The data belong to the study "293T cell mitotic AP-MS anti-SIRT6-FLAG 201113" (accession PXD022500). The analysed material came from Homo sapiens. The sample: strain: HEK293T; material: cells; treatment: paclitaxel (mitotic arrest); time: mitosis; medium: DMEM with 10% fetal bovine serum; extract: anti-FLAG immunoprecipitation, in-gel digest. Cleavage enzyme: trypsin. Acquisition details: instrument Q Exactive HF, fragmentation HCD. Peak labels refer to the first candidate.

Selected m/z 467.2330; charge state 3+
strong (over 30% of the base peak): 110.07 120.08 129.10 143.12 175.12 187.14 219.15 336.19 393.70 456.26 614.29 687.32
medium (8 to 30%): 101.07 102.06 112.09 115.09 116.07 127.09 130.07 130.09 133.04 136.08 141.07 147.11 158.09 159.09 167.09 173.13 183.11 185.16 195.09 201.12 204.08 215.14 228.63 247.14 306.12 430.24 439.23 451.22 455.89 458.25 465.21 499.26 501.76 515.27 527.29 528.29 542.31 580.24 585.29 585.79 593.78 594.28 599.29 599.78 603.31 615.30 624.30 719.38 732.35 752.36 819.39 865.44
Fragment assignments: 175.12 is y1 | 458.25 is y3 | 515.27 is y4 | 336.19 is y5²⁺ | 393.70 is y6²⁺ | 451.22 is y7²⁺ | 593.78 is y10²⁺ | 499.26 is b4 | 614.29 is b5 | 158.09 is y1-NH3 | 112.09 is imm. R-NH3 | 159.09 is imm. W | 594.28 is y10²⁺ isotope
What it could be: {"(+57.02)-RGLDDDRGPWR": "moderate, 70%", "RGLD(+57.02)DDRGPWR": "very weak, 5%"}
Same sequence; the site is what is uncertain.
Measured neutral mass: 1398.677 Da